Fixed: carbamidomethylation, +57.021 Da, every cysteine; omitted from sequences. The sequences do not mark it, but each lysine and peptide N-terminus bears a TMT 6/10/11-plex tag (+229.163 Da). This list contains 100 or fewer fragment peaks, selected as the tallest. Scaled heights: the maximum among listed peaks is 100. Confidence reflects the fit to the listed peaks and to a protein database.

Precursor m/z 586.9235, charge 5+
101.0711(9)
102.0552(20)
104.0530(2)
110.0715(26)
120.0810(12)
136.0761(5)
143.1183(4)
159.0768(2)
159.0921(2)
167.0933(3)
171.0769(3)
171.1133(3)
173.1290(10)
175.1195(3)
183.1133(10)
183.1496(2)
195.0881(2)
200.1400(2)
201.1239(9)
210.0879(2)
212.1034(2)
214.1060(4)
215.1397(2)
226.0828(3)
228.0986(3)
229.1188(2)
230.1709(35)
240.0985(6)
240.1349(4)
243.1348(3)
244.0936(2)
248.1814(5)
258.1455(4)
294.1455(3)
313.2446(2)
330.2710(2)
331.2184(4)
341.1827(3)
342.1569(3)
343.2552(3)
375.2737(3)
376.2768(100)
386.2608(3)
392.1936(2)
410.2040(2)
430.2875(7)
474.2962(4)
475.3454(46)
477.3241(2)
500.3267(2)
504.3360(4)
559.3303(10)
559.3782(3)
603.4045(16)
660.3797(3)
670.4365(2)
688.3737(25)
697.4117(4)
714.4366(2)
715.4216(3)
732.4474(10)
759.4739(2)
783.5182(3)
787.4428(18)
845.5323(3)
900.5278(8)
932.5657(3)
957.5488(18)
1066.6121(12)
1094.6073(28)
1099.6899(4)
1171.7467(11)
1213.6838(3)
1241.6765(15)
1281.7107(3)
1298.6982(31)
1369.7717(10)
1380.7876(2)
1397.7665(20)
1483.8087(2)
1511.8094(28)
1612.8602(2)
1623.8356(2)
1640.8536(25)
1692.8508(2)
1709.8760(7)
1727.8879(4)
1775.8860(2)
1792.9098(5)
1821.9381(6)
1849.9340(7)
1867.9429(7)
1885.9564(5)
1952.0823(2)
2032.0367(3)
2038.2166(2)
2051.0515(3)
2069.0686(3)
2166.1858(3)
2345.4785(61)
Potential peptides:
1. TVEEVLGHFGVNESTGLSLEQVK, probability 99%
Modified residues: only the fixed ones
Formula: C124[13C]8H214N30[15N]2O42
Mass error: +0.3 ppm
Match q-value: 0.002
Protein match: Sarcoplasmic/endoplasmic reticulum calcium ATPase 2 (ATP2A2, P16615)
Residues: 8-30
Organism: Homo sapiens
Precursor neutral mass: 2929.581 Da
Order taken from the database: T15-G16
Ion assignments: 101.07 is immonium Q, 102.06 is immonium E, 110.07 is immonium H, 120.08 is immonium F, 143.12 is int LG-CO, 159.08 is int TG, 167.09 is int GH-CO, 171.11 is int LG, 173.13 is int LS-CO, 183.11 is int LS-H2O, 195.09 is int GH, 201.12 is int LS, 215.14 is int LE-CO, 226.08 is int NE-H2O, 229.12 is int VE, 230.17 is whole tag, 240.13 is int GLS-H2O, 243.13 is int LE, 244.09 is int NE, 258.15 is int GLS, 331.22 is b1, 342.16 is int GHF, 376.28 is y1, 430.29 is b2, 475.35 is y2, 559.33 is b3, 603.40 is y3, 660.38 is a4, 688.37 is b4, 714.44 is y4-H2O, 715.42 is y4-NH3, 732.45 is y4, 787.44 is b5, 845.53 is y5, 900.53 is b6, 932.57 is y6, 957.55 is b7, 1066.61 is a8, 1094.61 is b8, 1213.68 is a9, 1241.68 is b9, 1298.70 is b10, 1369.77 is a11, 1397.77 is b11, 1483.81 is a12, 1511.81 is b12, 1612.86 is a13, 1623.84 is b13-NH3, 1640.85 is b13, 1709.88 is b14-H2O, 1727.89 is b14, 1867.94 is b16-H2O, 1885.96 is b16

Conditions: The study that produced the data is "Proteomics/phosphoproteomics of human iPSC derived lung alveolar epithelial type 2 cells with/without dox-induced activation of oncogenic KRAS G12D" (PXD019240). Taxon: Homo sapiens. Recorded for this sample: strain: iPSC line with NKX2-1 GFP and SFTPC tdTomato reporters; material: iPSC-derived alveolar epithelial type 2 cells; genotype: doxycycline-inducible KRAS G12D in AAVS1; extract: whole proteome; tmt mix: doxycycline vs vehicle. Proteins were proteolysed with trypsin. MS instrument: Q Exactive HF-X. Fragments with a clear isotope pattern were recalculated as singly charged ions.